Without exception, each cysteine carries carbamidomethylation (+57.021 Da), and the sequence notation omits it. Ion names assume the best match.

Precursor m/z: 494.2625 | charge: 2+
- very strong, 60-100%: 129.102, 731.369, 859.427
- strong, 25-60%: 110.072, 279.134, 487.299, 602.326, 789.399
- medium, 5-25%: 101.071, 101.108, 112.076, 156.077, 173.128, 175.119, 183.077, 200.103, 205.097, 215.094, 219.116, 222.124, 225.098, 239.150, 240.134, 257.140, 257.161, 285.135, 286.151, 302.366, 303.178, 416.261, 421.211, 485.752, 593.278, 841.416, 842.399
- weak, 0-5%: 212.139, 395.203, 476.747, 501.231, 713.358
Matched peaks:
- 175.119: y1 +R
- 303.178: y2 +Q
- 416.261: y3 +L
- 487.299: y4 +A
- 602.326: y5 +D
- 731.369: y6 +E
- 859.427: y7 +Q
- 257.161: b2 +KQ
- 501.231: b4 +ED
- 286.151: y2-NH3
- 713.358: y6-H2O
- 841.416: y7-H2O
- 842.399: y7-NH3
- 421.211: y7-H2O 2+
- 239.150: b2-H2O
- 240.134: b2-NH3
- 101.108: a1
- 485.752: precursor-NH3 2+
- 101.071: imm(Q)
Best hit: KQEDALQR
Confidence: 90%
Mods: none
Calculated mass: 986.5145 Da
Error: -4.1 ppm
Matched intensity: 55%
Protein match: Energy-dependent translational throttle protein EttA (ettA, A0A378K2R6)
Position in protein: 262-269
Protein's organism: Legionella pneumophila
Residues the ladder does not order: none

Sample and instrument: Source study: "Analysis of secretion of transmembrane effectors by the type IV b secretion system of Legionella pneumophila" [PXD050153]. organism=Legionella pneumophila. Protease: trypsin. Tandem mass spectra were obtained on Q Exactive by means of HCD fragmentation.